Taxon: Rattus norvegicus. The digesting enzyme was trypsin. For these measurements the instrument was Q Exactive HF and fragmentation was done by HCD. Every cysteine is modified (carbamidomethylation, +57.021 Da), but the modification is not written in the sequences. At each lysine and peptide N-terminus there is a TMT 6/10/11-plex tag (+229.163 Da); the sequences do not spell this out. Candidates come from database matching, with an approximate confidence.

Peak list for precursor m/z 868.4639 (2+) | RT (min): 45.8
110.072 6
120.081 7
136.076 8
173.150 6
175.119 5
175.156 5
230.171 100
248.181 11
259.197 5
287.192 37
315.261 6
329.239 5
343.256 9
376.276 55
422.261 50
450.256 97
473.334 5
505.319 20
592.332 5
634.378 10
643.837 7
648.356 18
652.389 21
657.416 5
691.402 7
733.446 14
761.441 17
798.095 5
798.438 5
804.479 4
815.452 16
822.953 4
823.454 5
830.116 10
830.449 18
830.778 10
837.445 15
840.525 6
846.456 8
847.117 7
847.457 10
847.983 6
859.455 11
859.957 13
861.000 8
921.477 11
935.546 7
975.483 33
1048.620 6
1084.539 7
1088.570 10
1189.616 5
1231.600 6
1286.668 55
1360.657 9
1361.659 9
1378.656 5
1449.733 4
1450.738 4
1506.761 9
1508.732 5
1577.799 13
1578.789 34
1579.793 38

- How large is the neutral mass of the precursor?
  The neutral mass is 1734.913 Da, from (m/z − 1.00728) × 2.

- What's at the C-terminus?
  That is lysine (K).

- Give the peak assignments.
  - y(1) +K, 376.28
- y(2) +E, 505.32
- y(3) +F, 652.39
- y(4) +Y, 815.45
- y(5) +C, 975.48
- y(6) +I, 1088.57
- y(7) +T, 1189.62
- y(8) +P, 1286.67
- y(8)++, 643.84
- y(9) +Y, 1449.73
- b(1) +G, 287.19
- b(2) +Y, 450.26
- b(4) +PT, 648.36
- b(5) +I, 761.44
- b(6) +C, 921.48
- b(7) +Y, 1084.54
- b(8) +F, 1231.60
- b(9) +E, 1360.66
- y(3)-H2O, 634.38
- a(1), 259.20
- a(2), 422.26
- a(5), 733.45
- p-H2O++, 859.46
- p-NH3++, 859.96
- Imm-F, 120.08
- Imm-Y, 136.08
- whole tag, 230.17
- b(9) 13C, 1361.66
- y(9) 13C, 1450.74

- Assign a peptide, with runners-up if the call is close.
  {"GYPTICYFEK": "99%"}

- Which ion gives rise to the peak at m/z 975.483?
  At m/z 975.483: y(5), corresponding to the last 5 residues (CYFEK), charge 1+.

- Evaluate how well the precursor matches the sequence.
  Using the theoretical m/z of 868.4601, one obtains an error of +4.4 ppm.

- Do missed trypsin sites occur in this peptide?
  There are none.